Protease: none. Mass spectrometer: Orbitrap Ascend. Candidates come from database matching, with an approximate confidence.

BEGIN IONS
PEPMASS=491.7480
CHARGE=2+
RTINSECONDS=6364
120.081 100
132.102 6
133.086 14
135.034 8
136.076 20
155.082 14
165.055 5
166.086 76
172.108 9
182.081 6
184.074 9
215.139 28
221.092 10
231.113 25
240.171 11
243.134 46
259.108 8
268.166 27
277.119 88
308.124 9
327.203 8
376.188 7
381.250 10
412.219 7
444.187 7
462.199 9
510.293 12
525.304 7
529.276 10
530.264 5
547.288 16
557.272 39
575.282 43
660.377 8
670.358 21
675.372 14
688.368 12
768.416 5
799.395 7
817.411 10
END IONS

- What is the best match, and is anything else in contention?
  YGSPGILEF (prob. 99%)

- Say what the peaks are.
  120.081 [F immonium]; 136.076 [Y immonium]; 155.082 [int(PG)]; 166.086 [y1]; 215.139 [int(LE-CO)]; 221.092 [b2]; 243.134 [int(LE)]; 268.166 [int(PGI)]; 277.119 [y2-H2O]; 308.124 [b3]; 381.250 [int(PGIL)]; 444.187 [b5-H2O]; 462.199 [b5]; 510.293 [int(PGILE)]; 547.288 [a6]; 557.272 [b6-H2O]; 575.282 [b6]; 660.377 [a7]; 670.358 [b7-H2O]; 675.372 [y6]; 688.368 [b7]; 799.395 [b8-H2O]; 817.411 [b8]